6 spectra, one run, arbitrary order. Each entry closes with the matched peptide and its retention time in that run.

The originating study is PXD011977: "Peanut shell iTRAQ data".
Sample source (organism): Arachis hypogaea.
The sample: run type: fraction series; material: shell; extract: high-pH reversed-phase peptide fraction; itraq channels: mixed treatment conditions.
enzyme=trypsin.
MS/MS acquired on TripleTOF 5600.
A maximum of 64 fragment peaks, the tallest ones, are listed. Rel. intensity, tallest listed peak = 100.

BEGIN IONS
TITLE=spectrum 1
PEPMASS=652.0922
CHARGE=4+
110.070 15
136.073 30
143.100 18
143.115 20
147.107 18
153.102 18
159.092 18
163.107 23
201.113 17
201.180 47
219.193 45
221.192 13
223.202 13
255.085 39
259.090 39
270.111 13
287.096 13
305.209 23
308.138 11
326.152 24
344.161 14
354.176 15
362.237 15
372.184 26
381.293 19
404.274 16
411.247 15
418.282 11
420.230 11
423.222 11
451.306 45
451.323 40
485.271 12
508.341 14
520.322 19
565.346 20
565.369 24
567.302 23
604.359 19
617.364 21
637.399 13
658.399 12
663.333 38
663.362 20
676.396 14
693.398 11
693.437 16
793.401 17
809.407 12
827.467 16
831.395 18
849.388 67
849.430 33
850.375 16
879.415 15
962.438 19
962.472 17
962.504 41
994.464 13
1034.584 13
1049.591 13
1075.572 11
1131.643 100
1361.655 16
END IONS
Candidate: [iTRAQ8plex]-GWDEGILGGDGIPPMLQGGK[iTRAQ8plex]
Probability: 99%
Peak identities: Imm-W 159.092 | internal GGDG 287.096 | internal PPM 326.152 | b1 362.237 | y1 451.323 | y2 508.341 | a2 520.322 | y3 565.369 | b3 663.333 | y4-NH3 676.396 | b5-H2O 831.395 | b5 849.388 | b6 962.504 | y7 1034.584 | b7 1075.572 | y8 1131.643 | b11 1361.655
Elution time: 44.5 minutes

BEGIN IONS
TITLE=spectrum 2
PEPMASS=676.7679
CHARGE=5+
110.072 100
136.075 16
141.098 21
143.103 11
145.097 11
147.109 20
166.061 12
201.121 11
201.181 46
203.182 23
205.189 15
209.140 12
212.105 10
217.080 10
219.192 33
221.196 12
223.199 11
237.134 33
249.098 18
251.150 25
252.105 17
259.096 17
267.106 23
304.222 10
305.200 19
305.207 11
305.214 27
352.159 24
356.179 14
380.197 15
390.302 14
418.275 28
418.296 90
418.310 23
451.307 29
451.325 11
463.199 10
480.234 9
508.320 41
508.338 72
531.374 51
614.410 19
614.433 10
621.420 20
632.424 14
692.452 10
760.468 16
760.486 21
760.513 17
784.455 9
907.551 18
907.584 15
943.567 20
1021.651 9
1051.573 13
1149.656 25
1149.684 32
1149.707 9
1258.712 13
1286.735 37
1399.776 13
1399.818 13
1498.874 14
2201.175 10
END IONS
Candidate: [iTRAQ8plex]-LLTQFLEHLVSEGSQDVHVHNALGK[iTRAQ8plex]
Probability: 99%
Peak identities: Imm-H 110.072 | internal VH-CO 209.140 | internal SE 217.080 | internal VH 237.134 | internal EH-H2O 249.098 | internal HL 251.150 | internal EH 267.106 | intact tag 305.214 | internal DVH 352.159 | a1 390.302 | b1 418.296 | y1 451.325 | y2 508.338 | b2 531.374 | b3-H2O 614.410 | y3 621.420 | b3 632.424 | y4 692.452 | b4 760.486 | b11-H2O²⁺ 784.455 | b5 907.551 | y6 943.567 | b16²⁺ 1051.573 | b7 1149.684 | b8 1286.735 | b9 1399.818 | b10 1498.874 | b17 2201.175
Elution time: 54.9 minutes

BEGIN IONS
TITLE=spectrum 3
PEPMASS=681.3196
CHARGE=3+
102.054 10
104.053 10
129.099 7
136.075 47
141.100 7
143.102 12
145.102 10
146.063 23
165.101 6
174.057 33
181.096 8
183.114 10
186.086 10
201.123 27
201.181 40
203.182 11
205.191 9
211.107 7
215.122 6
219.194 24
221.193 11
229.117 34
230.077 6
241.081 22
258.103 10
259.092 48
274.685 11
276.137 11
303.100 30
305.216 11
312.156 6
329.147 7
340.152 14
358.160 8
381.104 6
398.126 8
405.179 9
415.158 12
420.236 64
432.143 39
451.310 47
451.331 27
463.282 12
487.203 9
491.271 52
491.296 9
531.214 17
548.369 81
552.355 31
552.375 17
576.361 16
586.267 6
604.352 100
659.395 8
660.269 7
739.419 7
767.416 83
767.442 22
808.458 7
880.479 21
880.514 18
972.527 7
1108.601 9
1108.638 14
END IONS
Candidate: [Acetyl]-MEEVEVFQEAMEPK[iTRAQ8plex]
Probability: 99%
Peak identities: Imm-E 102.054 | Imm-M 104.053 | a1 146.063 | b1 174.057 | y2²⁺ 274.685 | b2 303.100 | internal QEA 329.147 | internal EEV-H2O 340.152 | internal EEV 358.160 | internal FQE 405.179 | b3 432.143 | y1 451.310 | internal EEVE 487.203 | b4 531.214 | y2 548.369 | y3-H2O 659.395 | y4 808.458
Elution time: 54.4 minutes

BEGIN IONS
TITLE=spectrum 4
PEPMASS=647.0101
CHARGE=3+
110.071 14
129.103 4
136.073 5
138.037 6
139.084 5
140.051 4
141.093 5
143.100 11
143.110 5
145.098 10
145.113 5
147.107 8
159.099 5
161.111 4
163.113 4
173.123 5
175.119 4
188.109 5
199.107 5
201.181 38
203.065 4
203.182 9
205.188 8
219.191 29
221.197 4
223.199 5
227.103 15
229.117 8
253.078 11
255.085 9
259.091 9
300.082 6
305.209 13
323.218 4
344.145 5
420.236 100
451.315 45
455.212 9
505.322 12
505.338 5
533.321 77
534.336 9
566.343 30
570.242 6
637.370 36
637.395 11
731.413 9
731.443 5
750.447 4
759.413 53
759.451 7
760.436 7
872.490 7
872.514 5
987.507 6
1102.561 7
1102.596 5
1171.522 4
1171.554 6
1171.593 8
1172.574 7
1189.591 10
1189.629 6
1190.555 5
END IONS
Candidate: [iTRAQ8plex]-DLPELDDSIADK[iTRAQ8plex]
Probability: 99%
Peak identities: internal PE-CO 199.107 | internal DS 203.065 | internal PE 227.103 | internal LD 229.117 | intact tag 305.209 | internal LDD 344.145 | b1 420.236 | y1 451.315 | internal PELD 455.212 | a2 505.322 | b2 533.321 | y2 566.343 | internal PELDD 570.242 | y3 637.370 | b4 759.413 | b5 872.514 | b7 1102.561 | b8-H2O 1171.593 | b8 1189.591
Elution time: 24.4 minutes

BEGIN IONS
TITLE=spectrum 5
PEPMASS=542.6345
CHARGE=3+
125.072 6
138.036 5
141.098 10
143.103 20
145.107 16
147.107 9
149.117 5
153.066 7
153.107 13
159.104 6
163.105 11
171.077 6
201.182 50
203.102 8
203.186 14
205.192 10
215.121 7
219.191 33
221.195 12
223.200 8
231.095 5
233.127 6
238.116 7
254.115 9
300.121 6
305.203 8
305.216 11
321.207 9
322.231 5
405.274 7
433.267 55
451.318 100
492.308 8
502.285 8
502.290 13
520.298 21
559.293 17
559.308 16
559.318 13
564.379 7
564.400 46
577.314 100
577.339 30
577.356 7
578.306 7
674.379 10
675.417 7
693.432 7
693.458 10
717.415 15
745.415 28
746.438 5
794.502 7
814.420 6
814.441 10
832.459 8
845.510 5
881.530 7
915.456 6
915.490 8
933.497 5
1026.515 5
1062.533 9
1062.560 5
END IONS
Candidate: [iTRAQ8plex]-QSGPASTEIK[iTRAQ8plex]
Probability: 99%
Peak identities: internal TE-CO 203.102 | internal TE 231.095 | a1 405.274 | b1 433.267 | y1 451.318 | a2 492.308 | b2-H2O 502.290 | b2 520.298 | b3-H2O 559.318 | y2 564.400 | b3 577.314 | b4 674.379 | y3 693.432 | a5 717.415 | b5 745.415 | y4 794.502 | b6-H2O 814.441 | b6 832.459 | y5 881.530 | b7-H2O 915.490 | b7 933.497 | b8 1062.533
Elution time: 5.8 minutes

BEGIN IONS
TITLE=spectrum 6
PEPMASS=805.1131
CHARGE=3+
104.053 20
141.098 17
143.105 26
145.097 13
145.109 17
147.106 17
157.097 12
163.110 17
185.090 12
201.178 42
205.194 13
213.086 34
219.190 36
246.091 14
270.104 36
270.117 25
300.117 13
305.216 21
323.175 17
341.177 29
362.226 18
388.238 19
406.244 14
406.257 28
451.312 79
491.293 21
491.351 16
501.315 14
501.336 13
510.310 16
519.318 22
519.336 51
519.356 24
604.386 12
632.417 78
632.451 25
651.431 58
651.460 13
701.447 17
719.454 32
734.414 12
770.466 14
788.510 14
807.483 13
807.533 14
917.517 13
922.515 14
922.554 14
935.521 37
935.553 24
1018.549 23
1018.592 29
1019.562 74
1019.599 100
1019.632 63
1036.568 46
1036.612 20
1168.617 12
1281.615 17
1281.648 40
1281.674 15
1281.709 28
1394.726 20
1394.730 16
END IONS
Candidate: [iTRAQ8plex]-TILSSETMNIPDGVSIK[iTRAQ8plex]
Probability: 99%
Peak identities: Imm-M 104.053 | internal GV 157.097 | internal PD-CO 185.090 | internal PD 213.086 | internal MN 246.091 | internal PDG 270.104 | b1 406.257 | y1 451.312 | a2 491.351 | b2-H2O 501.336 | y7²⁺ 510.310 | b2 519.336 | b3 632.417 | y3 651.431 | b4-H2O 701.447 | b4 719.454 | y5 807.533 | b6-H2O 917.517 | y6 922.554 | b6 935.521 | b7-H2O 1018.592 | y7 1019.599 | b7 1036.568 | b9 1281.674 | b10 1394.730
Elution time: 34.1 minutes